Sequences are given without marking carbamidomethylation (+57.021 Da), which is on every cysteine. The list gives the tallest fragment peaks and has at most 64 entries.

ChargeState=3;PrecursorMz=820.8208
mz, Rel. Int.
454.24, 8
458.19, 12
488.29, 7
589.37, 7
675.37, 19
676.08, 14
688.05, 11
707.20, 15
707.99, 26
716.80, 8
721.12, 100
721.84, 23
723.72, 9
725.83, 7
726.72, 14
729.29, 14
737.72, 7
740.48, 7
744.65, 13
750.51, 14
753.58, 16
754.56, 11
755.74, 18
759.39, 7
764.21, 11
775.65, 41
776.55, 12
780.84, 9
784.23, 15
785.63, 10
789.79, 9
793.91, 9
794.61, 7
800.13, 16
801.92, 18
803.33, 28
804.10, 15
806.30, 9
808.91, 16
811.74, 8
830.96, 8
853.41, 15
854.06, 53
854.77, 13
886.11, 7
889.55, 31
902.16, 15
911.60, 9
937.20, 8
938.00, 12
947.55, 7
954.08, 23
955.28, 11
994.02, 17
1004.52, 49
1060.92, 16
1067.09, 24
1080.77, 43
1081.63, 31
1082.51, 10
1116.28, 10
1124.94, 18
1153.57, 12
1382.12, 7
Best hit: LVQLTEAGVVTPLERDQIIPLR - 0.90
Monoisotopic mass: 2459.4112 Da; Matched intensity: 17%; Bonds covered: 6 of 21; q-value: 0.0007; Neutral mass: 2459.441 Da; Stretches of unproven order: L1-V2, T5-A7, G8-V9, V10-T11, P12-R22
Fragment assignments: b4 454.24; y11++ 675.37; y13++ 775.65; b8-H2O 794.61; y15++ 853.41; b9 911.60; y18++ 1004.52; y19++ 1060.92; y20++ 1124.94

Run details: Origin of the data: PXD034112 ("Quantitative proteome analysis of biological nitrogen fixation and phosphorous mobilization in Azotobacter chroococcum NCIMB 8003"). Experimental condition: organism: Azotobacter chroococcum; strain: NCIMB 8003; material: cells. Digestion: trypsin. Instrument: Orbitrap Fusion (fragmentation by CID). Expect fragment mass errors of up to 0.5 m/z.